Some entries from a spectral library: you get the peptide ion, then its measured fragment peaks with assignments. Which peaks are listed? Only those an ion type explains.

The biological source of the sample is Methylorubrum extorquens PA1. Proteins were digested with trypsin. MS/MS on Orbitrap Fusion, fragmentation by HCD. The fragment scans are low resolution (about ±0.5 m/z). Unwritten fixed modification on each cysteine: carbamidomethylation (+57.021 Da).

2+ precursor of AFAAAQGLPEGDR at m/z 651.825
120.2 10 Imm-F
157.1 58 y1-H2O
201.1 12 b2-H2O
219.1 40 b2
272.1 14 b3-H2O or y2-H2O
290.1 55 y2 or b3
333.1 18 a4
347.1 30 y3
361.2 22 b4
372.2 10 y7²⁺
404.3 13 a5
432.4 16 b5
555.3 7 y5-H2O
573.3 100 y5
574.4 12 y5 isotope
643.0 29 prec-H2O²⁺
686.4 11 y6
743.4 77 y7
744.4 14 y7 isotope
853.5 9 y8-H2O
1013.6 9 y10 or b11
1084.6 14 y11
Confidence: 98%